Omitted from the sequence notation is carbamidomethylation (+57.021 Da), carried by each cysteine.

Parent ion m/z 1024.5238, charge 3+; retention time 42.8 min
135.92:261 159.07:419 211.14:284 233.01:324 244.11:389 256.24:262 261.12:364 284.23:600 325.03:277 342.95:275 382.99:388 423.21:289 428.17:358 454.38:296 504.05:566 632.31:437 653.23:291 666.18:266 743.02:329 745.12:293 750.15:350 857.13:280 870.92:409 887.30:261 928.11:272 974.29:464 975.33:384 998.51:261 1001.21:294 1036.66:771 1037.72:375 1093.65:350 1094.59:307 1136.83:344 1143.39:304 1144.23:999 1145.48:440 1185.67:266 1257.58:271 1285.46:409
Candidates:
1. MEENPWVNPIAEQYLLGISHVIDYLK - probable, 90%
Modifications: none | Matched intensity: 43% | Backbone bonds with an ion: 11 of 25 | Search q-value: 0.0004 | Neutral mass: 3070.550 Da | Residues whose order the peaks leave open: M1-E2, E3-N4, P5-W6, P9-L15, G17-I18, V21-D23, Y24-K26
Interpreted peaks: 423.21: y3, 750.15: y6, 887.30: y7, 974.29: y8, 1144.23: y10, 1257.58: y11, 1036.66: y18²⁺, 1093.65: y19²⁺, 1143.39: y20²⁺, 261.12: b2, 504.05: b4, 233.01: a2, 653.23: y17-H2O³⁺ or y17-NH3³⁺, 135.92: imm(Y), 159.07: imm(W)

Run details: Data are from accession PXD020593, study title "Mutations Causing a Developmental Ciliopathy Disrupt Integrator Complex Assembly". The study's record names Drosophila melanogaster and Homo sapiens. Experimental condition: strain: S2. Protein cleavage by trypsin. Which instrument? Orbitrap Fusion. Fragments were measured at unit resolution, so match them within 0.5 m/z.